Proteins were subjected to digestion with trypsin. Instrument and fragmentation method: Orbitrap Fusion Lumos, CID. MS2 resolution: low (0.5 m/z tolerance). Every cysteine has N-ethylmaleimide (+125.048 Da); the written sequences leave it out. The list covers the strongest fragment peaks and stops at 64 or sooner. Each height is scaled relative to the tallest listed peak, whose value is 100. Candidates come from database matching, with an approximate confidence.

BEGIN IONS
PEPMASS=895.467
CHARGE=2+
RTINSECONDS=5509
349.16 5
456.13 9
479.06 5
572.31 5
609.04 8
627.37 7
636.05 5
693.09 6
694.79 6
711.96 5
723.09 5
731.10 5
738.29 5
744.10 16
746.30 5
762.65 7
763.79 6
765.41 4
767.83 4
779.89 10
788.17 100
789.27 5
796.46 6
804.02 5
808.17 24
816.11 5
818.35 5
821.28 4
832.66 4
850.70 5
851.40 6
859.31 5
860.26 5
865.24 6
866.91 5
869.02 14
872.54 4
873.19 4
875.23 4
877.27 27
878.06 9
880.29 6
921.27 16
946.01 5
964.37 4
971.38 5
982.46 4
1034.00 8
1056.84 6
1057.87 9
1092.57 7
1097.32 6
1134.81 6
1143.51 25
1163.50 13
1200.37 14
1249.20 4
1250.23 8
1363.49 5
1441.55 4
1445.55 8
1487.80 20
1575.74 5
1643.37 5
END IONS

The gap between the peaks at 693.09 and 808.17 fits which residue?
A gap of 115.08 fits aspartate (D), residue mass 115.03.

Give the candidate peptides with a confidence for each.
TLPDTVEIIDGGMVTTK
Posterior probability: 0.99
Close rivals: nothing close

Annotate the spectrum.
349.16,y(3)
609.04,b(6)-H2O
636.05,y(6)
693.09,y(7)
738.29,b(7)-H2O
788.17,y(15)²⁺
808.17,y(8)
851.40,b(8)-H2O
869.02,b(8)
921.27,y(9)
964.37,b(9)-H2O
982.46,b(9)
1097.32,b(10)
1163.50,y(11)
1363.49,y(13)
1441.55,b(14)
1575.74,y(15)

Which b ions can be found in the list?
b8, b9, b10 and b14.

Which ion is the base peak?
m/z 788.17 = y(15)²⁺; the last 15 residues (PDTVEIIDGGMVTTK), charge 2+.

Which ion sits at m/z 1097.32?
m/z 1097.32 = b(10); the first 10 residues (TLPDTVEIID), charge 1+.

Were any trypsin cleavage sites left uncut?
It has none.